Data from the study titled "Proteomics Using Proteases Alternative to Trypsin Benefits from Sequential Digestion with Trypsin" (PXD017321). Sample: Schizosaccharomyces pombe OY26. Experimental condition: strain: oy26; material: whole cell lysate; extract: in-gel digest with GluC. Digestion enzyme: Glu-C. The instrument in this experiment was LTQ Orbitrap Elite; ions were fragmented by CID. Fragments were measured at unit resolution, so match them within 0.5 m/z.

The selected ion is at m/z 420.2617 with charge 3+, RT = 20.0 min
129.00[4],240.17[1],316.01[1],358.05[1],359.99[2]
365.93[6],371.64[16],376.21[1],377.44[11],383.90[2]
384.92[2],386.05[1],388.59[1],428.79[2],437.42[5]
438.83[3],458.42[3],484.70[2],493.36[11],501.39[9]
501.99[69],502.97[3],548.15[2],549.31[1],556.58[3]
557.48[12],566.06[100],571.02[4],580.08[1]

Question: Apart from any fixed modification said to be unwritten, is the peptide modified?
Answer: No modification to report.

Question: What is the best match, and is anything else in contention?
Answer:
  KKSARQKKRE 99%

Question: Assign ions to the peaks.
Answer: 566.06 y9²⁺; 501.99 y8²⁺; 371.64 b9³⁺ or y9-H2O³⁺; 458.42 y7²⁺; 556.58 b9²⁺

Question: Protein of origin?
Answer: Large ribosomal subunit protein uL30B (rpl702, P25457), residues 40 to 49.

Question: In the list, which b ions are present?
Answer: b9.

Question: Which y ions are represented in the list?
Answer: y7, y8 and y9.

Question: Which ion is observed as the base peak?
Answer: It is y9²⁺ at m/z 566.06: the last 9 residues (KSARQKKRE), charge 2+.